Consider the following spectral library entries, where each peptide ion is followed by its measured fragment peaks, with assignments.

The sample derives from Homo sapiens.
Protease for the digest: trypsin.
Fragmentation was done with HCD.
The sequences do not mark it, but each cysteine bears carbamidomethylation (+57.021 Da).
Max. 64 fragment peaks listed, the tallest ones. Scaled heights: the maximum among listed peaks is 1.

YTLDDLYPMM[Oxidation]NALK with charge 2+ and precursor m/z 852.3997
120.08: 0.27 / 129.10: 0.08 [y1-H2O]
130.07: 0.04 / 136.08: 0.24 [immonium Y]
147.11: 0.09 [y1] / 159.09: 0.17
171.11: 0.03 / 172.07: 0.04
175.12: 0.04 / 185.17: 0.03
192.10: 0.04 / 200.14: 0.16
216.10: 0.09 / 227.18: 0.07
228.13: 0.07 / 229.12: 0.03 [int(LD)]
237.12: 0.16 [a2] / 247.11: 0.15 [b2-H2O]
265.12: 0.20 [b2] / 297.13: 0.04
318.14: 0.08 / 319.14: 0.03
320.14: 0.07 / 344.15: 0.17 [int(LDD)]
360.19: 0.11 [b3-H2O] / 372.22: 0.10
373.21: 0.03 / 445.19: 0.03 [int(TLDD)]
493.23: 0.09 [b4] / 540.27: 0.03 [y9-NH3 2+]
561.21: 0.04 / 590.25: 0.07 [b5-H2O]
592.31: 0.08 [y5] / 605.27: 0.03
608.26: 0.11 [b5] / 617.36: 0.03
620.29: 0.03 / 653.32: 0.03
674.30: 0.03 [int(PMM[Oxidation]NAL)] / 693.35: 0.04 [a6]
703.33: 0.09 [b6-H2O] / 721.34: 0.09 [b6]
746.38: 0.12 / 756.41: 0.27 [y7-CH4SO]
789.41: 0.03 / 820.40: 1.00 [y7]
833.43: 0.08 / 919.46: 0.12
983.47: 0.47 [y8] / 1013.49: 0.09
1092.99: 0.10 / 1096.55: 0.11 [y9]
1100.02: 0.04 / 1178.59: 0.04
1211.58: 0.09 [y10] / 1262.59: 0.03
1295.65: 0.03 / 1296.67: 0.04
1305.67: 0.08 / 1326.61: 0.18 [y11]
1328.59: 0.03 / 1348.69: 0.03
1439.68: 0.04 [y12] / 1440.71: 0.08
Confidence: 0.85

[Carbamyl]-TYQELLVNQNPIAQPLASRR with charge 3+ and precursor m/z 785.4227
175.12: 0.04 [y1] / 181.10: 0.04
187.11: 0.03 / 215.10: 0.09
237.12: 0.14 / 258.11: 0.17 [int(QE)]
265.12: 0.12 / 290.11: 0.14 [b2-H2O]
292.13: 0.22 [int(YQ)] / 325.15: 0.03
350.22: 0.11 [y6 2+] / 371.19: 0.10 [int(QEL)]
393.18: 0.07 / 395.14: 0.03
404.14: 0.03 / 421.17: 0.14 [int(YQE)]
436.18: 0.13 [b3] / 449.76: 0.04 [y8 2+]
471.29: 0.08 / 474.27: 0.04
522.22: 0.08 / 534.26: 0.03 [int(YQEL)]
545.30: 0.04 / 554.83: 0.12 [y10 2+]
560.27: 0.09 / 565.22: 0.45 [b4]
611.85: 0.13 [y11 2+] / 640.86: 0.03
658.38: 0.03 / 675.88: 0.09 [y12 2+]
677.05: 0.13 / 678.31: 0.24 [b5]
679.32: 0.12 / 731.42: 0.03
732.90: 0.68 [y13 2+] / 755.88: 0.04
773.93: 0.06 [y14-NH3 2+] / 779.42: 0.03 [precursor-H2O 3+]
782.44: 1.00 [y14 2+] / 788.41: 0.03
791.39: 0.09 [b6] / 830.46: 0.04
838.98: 0.80 [y15 2+] / 878.48: 0.11
882.43: 0.03 / 882.92: 0.07
883.43: 0.08 / 895.53: 0.63 [y16 2+]
926.46: 0.03 / 951.54: 0.08
952.02: 0.03 / 960.05: 0.73 [y17 2+]
961.53: 0.08 / 1003.53: 0.03
1015.57: 0.14 [y18-NH3 2+] / 1022.48: 0.03
1024.08: 0.20 [y18 2+] / 1025.57: 0.08
1026.04: 0.03 / 1040.51: 0.07
1105.60: 0.10 [y19 2+] / 1119.53: 0.09
1180.59: 0.07 / 1244.61: 0.14
Confidence: 0.99

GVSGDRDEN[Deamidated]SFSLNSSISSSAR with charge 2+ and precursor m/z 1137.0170
115.09: 0.06 / 129.10: 0.09 [a2]
158.09: 0.08 [y1-NH3] / 175.12: 0.32 [y1]
252.88: 0.04 / 316.16: 0.05 [y3-NH3]
333.19: 0.06 [y3] / 335.15: 0.17
359.04: 0.04 / 378.22: 0.05
417.22: 0.08 / 421.79: 0.04
459.78: 0.04 / 469.07: 0.04
490.23: 0.05 [y5-NH3] / 507.25: 0.13 [y5]
521.31: 0.04 / 545.16: 0.04
572.28: 0.09 [b6] / 590.28: 0.07
617.27: 0.09 / 631.27: 0.04
687.30: 0.27 [b7] / 707.36: 0.04 [y7]
712.44: 0.04 / 788.35: 0.06 [a8]
794.39: 0.11 [y8] / 816.34: 0.10 [b8]
820.67: 0.04 / 834.35: 0.07
856.70: 0.04 / 908.44: 0.14 [y9]
909.44: 0.06 / 929.43: 0.51 [y17 2+]
931.38: 0.71 [b9] / 1021.49: 0.18
1058.97: 0.05 [y20 2+] / 1060.64: 0.04
1108.56: 0.14 [y11] / 1112.99: 0.04
1115.99: 0.05 / 1119.49: 0.19
1122.01: 0.23 / 1128.01: 0.65 [precursor-H2O 2+]
1128.51: 1.00 [precursor-NH3 2+] / 1165.46: 0.08 [b11]
1255.61: 0.11 [y12] / 1269.63: 0.04
1342.66: 0.78 [y13] / 1365.57: 0.09 [b13]
1366.83: 0.05 / 1382.61: 0.06
1418.88: 0.04 / 1431.42: 0.05
1439.66: 0.05 [y14-H2O] / 1457.66: 0.11
1479.61: 0.09 [b14] / 1555.24: 0.05
1566.63: 0.06 / 1586.73: 0.13 [y15]
1587.69: 0.17 / 1701.72: 0.06 [y16]
1767.76: 0.07 / 1782.95: 0.04
Confidence: 0.99

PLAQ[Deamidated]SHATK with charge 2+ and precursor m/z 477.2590
110.07: 0.09 [immonium H] / 129.10: 0.06 [y1-H2O]
130.09: 0.06 [y1-NH3] / 147.11: 0.09 [y1]
166.70: 0.02 / 183.15: 1.00 [a2]
197.10: 0.02 [int(SH-CO)] / 209.10: 0.04 [int(HA)]
211.15: 0.23 [b2] / 225.10: 0.06 [int(SH)]
230.15: 0.02 [y2-H2O] / 248.16: 0.09 [y2]
282.18: 0.08 [b3] / 294.41: 0.02
296.14: 0.05 [int(SHA)] / 304.17: 0.04
318.16: 0.07 [b6 2+] / 319.20: 0.09 [y3]
336.13: 0.02 [int(Q[Deamidated]SH-H2O)] / 338.20: 0.02
353.68: 0.03 [b7 2+] / 354.14: 0.02 [int(Q[Deamidated]SH)]
379.17: 0.03 / 397.18: 0.06 [int(SHAT)]
407.17: 0.02 / 411.23: 0.03 [b4]
425.18: 0.14 [int(AQ[Deamidated]SH)] / 453.18: 0.02
456.26: 0.08 [y4] / 459.25: 0.02
468.22: 0.06 / 496.22: 0.17
510.27: 0.03 / 525.28: 0.04 [y5-H2O]
538.26: 0.04 / 543.29: 0.19 [y5]
579.25: 0.03 / 597.27: 0.10
602.32: 0.02 / 607.32: 0.02 [a6]
609.30: 0.08 / 615.28: 0.02
617.30: 0.02 [b6-H2O] / 635.32: 0.02 [b6]
654.33: 0.03 [y6-H2O] / 659.30: 0.04
672.33: 0.10 [y6] / 678.36: 0.02 [a7]
706.35: 0.03 [b7] / 707.35: 0.04
710.35: 0.05 / 725.29: 0.02
725.36: 0.09 [y7-H2O] / 728.35: 0.02
743.37: 0.64 [y7] / 761.82: 0.02
768.59: 0.02 / 838.45: 0.04 [y8-H2O]
840.54: 0.02 / 856.46: 0.35 [y8]
860.79: 0.02 / 893.63: 0.02
931.33: 0.02 / 938.52: 0.02
Confidence: 0.99